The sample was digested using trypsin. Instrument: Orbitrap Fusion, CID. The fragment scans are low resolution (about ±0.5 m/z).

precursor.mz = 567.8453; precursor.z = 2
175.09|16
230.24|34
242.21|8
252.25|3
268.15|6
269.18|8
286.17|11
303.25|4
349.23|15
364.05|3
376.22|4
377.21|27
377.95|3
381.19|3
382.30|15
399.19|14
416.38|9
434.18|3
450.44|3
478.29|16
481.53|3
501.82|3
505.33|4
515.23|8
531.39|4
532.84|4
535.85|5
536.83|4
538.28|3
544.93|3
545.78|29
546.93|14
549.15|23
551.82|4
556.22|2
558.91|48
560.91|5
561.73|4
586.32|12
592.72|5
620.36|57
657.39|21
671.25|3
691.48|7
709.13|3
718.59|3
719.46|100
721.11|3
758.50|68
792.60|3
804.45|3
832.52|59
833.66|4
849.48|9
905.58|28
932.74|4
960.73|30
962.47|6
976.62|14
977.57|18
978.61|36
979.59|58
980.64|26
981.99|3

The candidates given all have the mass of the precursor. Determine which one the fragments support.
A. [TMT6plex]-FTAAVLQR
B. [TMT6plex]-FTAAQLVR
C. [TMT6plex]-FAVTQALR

[TMT6plex]-FTAAVLQR (A).

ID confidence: near certain
What each peak is: y1 (175.09); y2-NH3 (286.17); y2 (303.25); a1 (349.23); b1 (377.21); y3-NH3 (399.19); y3 (416.38); b2 (478.29); y4 (515.23); b3-H2O (531.39); precursor-H2O++ (558.91); y5 (586.32); b4 (620.36); y6 (657.39); a5 (691.48); b5 (719.46); y7 (758.50); b6 (832.52); b6 iso1 (833.66); b7 (960.73)